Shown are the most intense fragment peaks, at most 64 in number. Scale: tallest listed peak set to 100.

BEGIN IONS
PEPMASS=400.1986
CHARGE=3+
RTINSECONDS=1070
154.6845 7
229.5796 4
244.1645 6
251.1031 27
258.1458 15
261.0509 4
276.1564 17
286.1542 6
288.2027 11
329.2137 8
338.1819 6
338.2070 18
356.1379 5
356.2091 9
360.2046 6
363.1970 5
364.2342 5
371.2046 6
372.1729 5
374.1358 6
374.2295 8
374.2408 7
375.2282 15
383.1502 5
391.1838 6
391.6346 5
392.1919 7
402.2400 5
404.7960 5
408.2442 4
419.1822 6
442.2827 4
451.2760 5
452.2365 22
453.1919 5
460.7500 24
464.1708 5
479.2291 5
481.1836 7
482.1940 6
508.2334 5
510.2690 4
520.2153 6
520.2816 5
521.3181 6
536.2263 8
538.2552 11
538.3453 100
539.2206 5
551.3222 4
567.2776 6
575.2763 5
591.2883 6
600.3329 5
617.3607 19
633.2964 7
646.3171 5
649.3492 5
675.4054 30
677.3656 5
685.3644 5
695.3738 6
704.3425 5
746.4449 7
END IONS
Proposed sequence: DYC(pam)AHHLIR (0.99)
Modified residues: propionamide on C3 | Formula: C52H79N17O14S | Backbone bonds with an ion: 5 of 8 | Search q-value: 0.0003 | Protein's organism: Homo sapiens
Peak labels: [(251.1031, "a2+"), (288.2027, "y2+"), (338.2070, "y5++"), (364.2342, "internal HLI"), (383.1502, "internal C(pam)AH"), (452.2365, "y7-NH3++"), (460.7500, "y7++"), (521.3181, "y4-NH3+"), (538.3453, "y4+"), (675.4054, "y5+"), (746.4449, "y6+")]

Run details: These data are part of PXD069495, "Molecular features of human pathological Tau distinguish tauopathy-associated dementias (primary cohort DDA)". Origin (species): Homo sapiens. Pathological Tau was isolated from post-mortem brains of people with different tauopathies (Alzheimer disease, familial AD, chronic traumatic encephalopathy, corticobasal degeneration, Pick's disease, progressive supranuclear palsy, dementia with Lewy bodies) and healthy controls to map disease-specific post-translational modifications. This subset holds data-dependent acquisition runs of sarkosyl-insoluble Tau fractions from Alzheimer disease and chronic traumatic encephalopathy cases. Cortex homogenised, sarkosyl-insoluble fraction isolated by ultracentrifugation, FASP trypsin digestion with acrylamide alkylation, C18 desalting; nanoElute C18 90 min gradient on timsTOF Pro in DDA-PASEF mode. The sample: material: cerebral cortex; clinical group: chronic traumatic encephalopathy; extract: sarkosyl-insoluble fraction. Cleaved with trypsin. MS/MS acquired on timsTOF Pro.